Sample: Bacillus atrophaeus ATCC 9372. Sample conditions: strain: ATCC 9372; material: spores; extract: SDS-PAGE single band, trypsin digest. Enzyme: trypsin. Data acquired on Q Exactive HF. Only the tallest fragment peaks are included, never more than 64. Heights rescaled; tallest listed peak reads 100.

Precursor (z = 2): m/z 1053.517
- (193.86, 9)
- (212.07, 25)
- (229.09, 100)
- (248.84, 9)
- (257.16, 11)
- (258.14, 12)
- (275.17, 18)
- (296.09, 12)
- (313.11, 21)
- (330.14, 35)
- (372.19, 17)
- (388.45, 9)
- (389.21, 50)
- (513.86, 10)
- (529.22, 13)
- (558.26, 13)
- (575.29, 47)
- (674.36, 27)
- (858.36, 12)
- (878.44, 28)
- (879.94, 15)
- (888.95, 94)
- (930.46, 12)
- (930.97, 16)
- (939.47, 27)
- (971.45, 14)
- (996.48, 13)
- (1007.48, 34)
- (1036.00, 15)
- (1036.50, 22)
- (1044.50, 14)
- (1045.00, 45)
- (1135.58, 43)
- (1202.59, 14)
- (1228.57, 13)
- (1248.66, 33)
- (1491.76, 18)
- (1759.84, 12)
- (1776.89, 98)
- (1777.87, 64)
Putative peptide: NNTPSTNEIKEGFVWNQK (0.99)
Formula: C92H140N26O31
Protein: Carboxylesterase (BATR1942_06670, A0ABN3ZDQ0)
Residues: 191-208
Taxon: Bacillus atrophaeus
Residues whose order the peaks leave open: P4-T6, N7-E8, G12-F13, Q17-K18
Assignments: 212.07 (b2-17), 229.09 (b2), 257.16 (y2-18), 258.14 (y2-17), 275.17 (y2), 313.11 (b3-17), 330.14 (b3), 372.19 (y3-17), 389.21 (y3), 529.22 (internal-PSTNE), 558.26 (y4-17), 575.29 (y4), 674.36 (y5), 858.36 (b8), 878.44 (y7), 879.94 (y15-18^2), 888.95 (y15^2), 930.46 (y16-18^2), 930.97 (y16-17^2), 939.47 (y16^2), 971.45 (b9), 996.48 (y17^2), 1007.48 (y8), 1044.50 (p-18^2), 1045.00 (p-17^2), 1135.58 (y9), 1228.57 (b11), 1248.66 (y10), 1491.76 (y12), 1759.84 (y15-17), 1776.89 (y15)